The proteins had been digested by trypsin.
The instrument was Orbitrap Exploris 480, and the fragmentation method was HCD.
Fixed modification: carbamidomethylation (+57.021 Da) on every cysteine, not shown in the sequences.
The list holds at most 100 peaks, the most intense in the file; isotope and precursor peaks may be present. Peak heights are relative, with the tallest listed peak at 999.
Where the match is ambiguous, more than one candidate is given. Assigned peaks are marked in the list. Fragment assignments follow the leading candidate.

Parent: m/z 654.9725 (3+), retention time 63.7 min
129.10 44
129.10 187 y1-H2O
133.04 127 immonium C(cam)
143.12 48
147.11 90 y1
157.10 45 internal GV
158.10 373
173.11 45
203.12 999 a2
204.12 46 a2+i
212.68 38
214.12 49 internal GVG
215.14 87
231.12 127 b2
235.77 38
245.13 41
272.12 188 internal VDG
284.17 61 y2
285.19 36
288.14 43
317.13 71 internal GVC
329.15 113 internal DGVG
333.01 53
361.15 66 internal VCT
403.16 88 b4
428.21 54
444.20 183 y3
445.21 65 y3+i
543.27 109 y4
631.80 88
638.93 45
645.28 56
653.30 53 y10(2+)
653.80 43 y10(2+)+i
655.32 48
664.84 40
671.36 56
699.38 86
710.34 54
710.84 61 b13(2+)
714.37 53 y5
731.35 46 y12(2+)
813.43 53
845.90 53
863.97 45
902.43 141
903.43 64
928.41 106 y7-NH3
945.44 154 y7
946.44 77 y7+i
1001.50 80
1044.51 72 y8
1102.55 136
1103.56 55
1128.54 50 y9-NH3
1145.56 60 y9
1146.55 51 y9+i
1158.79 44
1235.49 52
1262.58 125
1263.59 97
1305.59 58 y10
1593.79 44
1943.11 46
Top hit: MVDGVGVCTVCAK[+43.0058]VCHK
Match probability: 85%
PTMs: carbamylation on K13; Chemical formula: C79H135N25O25S4; Calculated monoisotopic mass: 1961.8944 Da; Precursor error: +0.7 ppm; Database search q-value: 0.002; Measured neutral mass: 1961.896 Da; Residues the ladder does not order: M1-V2, D3-G4, G6-V7, C11-A12